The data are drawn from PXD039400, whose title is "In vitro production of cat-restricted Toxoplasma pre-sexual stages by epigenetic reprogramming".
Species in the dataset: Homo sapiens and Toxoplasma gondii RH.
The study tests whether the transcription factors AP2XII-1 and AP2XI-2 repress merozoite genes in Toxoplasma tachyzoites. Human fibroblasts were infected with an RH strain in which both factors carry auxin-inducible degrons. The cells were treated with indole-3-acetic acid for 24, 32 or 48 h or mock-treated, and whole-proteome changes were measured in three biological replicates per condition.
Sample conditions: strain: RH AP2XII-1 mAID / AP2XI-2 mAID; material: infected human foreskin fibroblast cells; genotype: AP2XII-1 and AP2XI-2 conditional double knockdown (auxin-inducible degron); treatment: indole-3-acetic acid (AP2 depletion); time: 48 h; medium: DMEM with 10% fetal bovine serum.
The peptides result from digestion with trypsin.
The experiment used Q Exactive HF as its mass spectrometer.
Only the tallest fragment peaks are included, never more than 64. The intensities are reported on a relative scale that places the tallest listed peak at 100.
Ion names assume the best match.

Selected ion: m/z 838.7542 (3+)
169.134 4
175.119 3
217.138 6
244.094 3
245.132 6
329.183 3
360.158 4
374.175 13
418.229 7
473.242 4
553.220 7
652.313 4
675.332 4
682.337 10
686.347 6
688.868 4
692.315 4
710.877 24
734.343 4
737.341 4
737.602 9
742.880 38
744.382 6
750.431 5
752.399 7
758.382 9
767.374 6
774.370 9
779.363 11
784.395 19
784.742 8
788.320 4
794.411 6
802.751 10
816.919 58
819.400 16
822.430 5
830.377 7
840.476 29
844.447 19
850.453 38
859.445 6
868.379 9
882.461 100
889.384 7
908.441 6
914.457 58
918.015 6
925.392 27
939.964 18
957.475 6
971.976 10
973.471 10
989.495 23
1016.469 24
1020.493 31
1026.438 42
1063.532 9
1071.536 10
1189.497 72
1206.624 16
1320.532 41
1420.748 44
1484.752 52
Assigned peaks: 217.138 a2 | 245.132 b2 | 374.175 b3 | 418.229 y4 | 473.242 b4 | 675.332 y7-CH4SO | 710.877 y14-CH4SO(2+) | 742.880 y14(2+) | 784.395 b7 | 882.461 y17-CH4SO(2+) | 914.457 y17(2+) | 971.976 y18(2+) | 1420.748 y14-CH4SO | 1484.752 y14
Likeliest peptide: LMEVVDPVM(ox)PPGRPLQM(ox)SSPSSK (probable, 90%)
Modifications: oxidation on M9 and oxidation on M17 | Molecular formula: C107H180N28O35S3 | Share of listed intensity explained: 36% | Backbone bonds with an ion: 8 of 22 | Organism: Toxoplasma gondii | Stretches of unproven order: L1-M2, V8-M9, P10-S19, P20-K23